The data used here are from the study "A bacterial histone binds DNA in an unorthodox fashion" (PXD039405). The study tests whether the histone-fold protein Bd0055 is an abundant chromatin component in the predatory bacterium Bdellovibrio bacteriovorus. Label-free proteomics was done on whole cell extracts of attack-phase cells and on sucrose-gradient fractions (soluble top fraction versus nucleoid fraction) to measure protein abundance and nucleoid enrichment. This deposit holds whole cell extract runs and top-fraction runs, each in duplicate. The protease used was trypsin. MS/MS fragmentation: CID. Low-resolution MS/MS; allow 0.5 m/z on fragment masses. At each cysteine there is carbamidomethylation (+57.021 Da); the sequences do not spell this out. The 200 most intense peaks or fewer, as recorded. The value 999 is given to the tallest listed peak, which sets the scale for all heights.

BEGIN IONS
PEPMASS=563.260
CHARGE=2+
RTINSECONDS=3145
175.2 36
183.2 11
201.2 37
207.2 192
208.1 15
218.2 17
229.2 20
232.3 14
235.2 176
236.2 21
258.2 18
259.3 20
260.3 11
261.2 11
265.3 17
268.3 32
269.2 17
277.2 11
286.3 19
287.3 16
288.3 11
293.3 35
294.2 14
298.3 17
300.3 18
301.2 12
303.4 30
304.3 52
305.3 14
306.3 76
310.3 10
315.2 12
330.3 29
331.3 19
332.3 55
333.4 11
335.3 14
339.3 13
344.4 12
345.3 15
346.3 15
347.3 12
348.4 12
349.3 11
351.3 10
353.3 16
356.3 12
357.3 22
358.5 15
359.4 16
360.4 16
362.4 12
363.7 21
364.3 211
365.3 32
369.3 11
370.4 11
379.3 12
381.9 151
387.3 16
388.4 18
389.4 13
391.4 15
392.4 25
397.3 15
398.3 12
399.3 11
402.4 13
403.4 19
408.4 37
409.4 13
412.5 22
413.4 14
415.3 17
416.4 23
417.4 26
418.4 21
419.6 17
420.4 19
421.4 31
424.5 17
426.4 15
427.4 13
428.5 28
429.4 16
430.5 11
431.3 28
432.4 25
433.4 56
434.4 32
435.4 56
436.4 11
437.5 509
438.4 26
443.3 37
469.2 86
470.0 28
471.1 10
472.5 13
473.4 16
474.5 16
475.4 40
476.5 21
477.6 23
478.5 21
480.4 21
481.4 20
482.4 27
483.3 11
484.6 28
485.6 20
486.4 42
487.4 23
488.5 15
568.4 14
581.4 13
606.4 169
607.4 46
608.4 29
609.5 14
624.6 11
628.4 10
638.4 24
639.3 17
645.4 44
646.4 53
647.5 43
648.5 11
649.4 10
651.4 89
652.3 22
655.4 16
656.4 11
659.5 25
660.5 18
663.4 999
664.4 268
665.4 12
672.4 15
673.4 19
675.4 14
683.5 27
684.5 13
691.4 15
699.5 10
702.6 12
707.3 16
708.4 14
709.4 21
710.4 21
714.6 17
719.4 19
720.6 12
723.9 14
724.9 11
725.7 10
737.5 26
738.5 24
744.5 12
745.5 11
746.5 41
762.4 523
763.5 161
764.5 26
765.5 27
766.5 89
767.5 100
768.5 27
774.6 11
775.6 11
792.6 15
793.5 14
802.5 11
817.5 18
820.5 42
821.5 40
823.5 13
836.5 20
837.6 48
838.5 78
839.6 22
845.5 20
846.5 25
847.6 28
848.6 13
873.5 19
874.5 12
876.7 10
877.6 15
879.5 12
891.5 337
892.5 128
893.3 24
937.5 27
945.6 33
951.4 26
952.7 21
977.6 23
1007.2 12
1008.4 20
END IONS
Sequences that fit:
  AYEVGYHMR | 0.99
Monoisotopic mass: 1124.5073 Da; Intensity explained: 52%; Bond coverage: 7 of 8; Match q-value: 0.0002; Observed mass: 1124.505 Da; Residues whose order the peaks leave open: A1-Y2
Annotated peaks: 175.2 y1; 207.2 a2; 235.2 b2; 306.3 y2; 364.3 b3; 365.3 b3 isotope; 381.9 y6 2+; 437.5 y7-H2O 2+; 443.3 y3; 606.4 y4; 607.4 y4 isotope; 663.4 y5; 664.4 y5 isotope; 683.5 b6; 684.5 b6 isotope; 762.4 y6; 763.5 y6 isotope; 820.5 b7; 891.5 y7; 892.5 y7 isotope; 951.4 b8